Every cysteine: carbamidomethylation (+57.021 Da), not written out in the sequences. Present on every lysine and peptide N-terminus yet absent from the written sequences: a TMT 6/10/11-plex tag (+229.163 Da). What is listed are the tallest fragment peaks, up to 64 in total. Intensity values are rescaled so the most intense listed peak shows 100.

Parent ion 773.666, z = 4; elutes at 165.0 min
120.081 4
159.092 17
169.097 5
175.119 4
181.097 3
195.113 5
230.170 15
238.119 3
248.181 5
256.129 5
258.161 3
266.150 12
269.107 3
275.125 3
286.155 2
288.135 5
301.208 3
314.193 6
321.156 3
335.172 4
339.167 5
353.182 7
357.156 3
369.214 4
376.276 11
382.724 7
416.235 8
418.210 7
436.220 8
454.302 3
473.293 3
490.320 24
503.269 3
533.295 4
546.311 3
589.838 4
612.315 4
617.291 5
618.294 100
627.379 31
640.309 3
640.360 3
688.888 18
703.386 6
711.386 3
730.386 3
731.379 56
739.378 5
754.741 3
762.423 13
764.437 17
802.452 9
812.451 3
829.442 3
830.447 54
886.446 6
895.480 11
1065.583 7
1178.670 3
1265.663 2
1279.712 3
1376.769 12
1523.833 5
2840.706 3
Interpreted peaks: imm F = 120.081, imm W = 159.092, int(PA) = 169.097, int(PP) = 195.113, intact tag = 230.170, int(PAS-H2O) = 238.119, int(PAS) = 256.129, int(WV-CO) = 258.161, int(PPA) = 266.150, int(MH) = 269.107, int(HH) = 275.125, int(WV) = 286.155, int(TW) = 288.135, b1 = 301.208, y3^2 = 314.193, int(PPAS) = 353.182, int(PTLG) = 369.214, y1 = 376.276, y4^2 = 382.724, b2 = 416.235, y2-NH3 = 473.293, y2 = 490.320, b3 = 503.269, y7^2 = 533.295, y8^2 = 589.838, b4 = 618.294, y3 = 627.379, int(PPASTW) = 640.309, y9^2 = 640.360, y10^2 = 688.888, a5 = 703.386, b5 = 731.379, y18^3 = 754.741, y11^2 = 762.423, y4 = 764.437, a6 = 802.452, b6 = 830.447, y5 = 895.480, y7 = 1065.583, y8 = 1178.670, b11-H2O = 1265.663, y9 = 1279.712, y10 = 1376.769, y11 = 1523.833
Rank 1: ADSDIVPPASTWVFPTLGIMHHNK
ID confidence: 0.99
Mods: only the fixed ones
Chemical formula: C136[13C]8H221N33[15N]2O38S
Monoisotopic mass: 3090.6367 Da
Cleavages seen: 16 of 23
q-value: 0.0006
Source protein: Elongation factor 1-gamma (EEF1G, P26641)
Specificity: one end was not made by the enzyme

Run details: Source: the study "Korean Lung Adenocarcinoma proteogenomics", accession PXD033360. The sample was sourced from Homo sapiens. Sample details: material: lung tissue; clinical group: never-smoker lung adenocarcinoma without EGFR or ALK alteration; extract: tryptic peptides, high-pH reversed-phase fraction, global proteome; fraction: 16. Digest: trypsin. The mass spectrometer used was Q Exactive, with HCD as the fragmentation method.